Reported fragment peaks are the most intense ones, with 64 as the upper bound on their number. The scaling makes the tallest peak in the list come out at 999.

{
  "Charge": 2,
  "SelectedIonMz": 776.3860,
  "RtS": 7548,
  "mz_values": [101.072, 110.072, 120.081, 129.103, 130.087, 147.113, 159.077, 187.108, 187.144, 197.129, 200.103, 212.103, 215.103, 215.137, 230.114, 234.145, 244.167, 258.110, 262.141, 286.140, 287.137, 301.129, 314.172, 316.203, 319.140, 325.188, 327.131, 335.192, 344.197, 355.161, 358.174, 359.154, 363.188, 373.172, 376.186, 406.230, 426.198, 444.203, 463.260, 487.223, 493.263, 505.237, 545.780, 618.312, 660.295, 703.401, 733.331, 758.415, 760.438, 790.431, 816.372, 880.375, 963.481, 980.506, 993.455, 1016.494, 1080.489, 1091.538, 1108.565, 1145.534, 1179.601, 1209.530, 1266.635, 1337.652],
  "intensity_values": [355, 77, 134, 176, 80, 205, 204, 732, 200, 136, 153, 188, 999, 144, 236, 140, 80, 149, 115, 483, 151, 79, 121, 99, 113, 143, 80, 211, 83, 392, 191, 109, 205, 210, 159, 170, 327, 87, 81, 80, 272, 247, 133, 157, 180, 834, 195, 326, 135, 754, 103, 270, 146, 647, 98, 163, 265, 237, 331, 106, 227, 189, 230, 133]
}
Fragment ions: 147.113 = y1; 234.145 = y2; 335.192 = y3; 406.230 = y4; 493.263 = y5; 703.401 = y7; 790.431 = y8; 980.506 = y9; 1108.565 = y10; 1179.601 = y11; 1266.635 = y12; 215.103 = b2; 286.140 = b3; 373.172 = b4; 129.103 = y1-H2O; 130.087 = y1-NH3; 963.481 = y9-NH3; 1091.538 = y10-NH3; 545.780 = y10-H2O(2+); 355.161 = b4-H2O; 426.198 = b5-H2O; 187.108 = a2; 159.077 = internal AS; 200.103 = internal AQ; 212.103 = internal ASA-H2O; 230.114 = internal ASA; 287.137 = internal SAQ; 319.140 = internal QW(+3.99); 358.174 = internal ASAQ; 101.072 = imm Q
Shortlist:
  DVASAQW(+3.99)SPLSATSK, 0.90
Formula: C66H106N18O25 | Theoretical neutral mass: 1550.7577 Da | Error: -0.1 ppm | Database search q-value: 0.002 | From protein: Titin (TTN, Q8WZ42) | Location: 18277-18291 | Taxon: Homo sapiens | Measured neutral mass: 1550.757 Da

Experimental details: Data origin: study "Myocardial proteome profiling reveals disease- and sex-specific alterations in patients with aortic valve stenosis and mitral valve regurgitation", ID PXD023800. The sample under study is from Homo sapiens. Sample conditions: run type: pooled QC; method: Q Exactive HF-X, label-free data-dependent acquisition, unfractionated. Proteolytic enzyme: trypsin. The fragmentation method was HCD.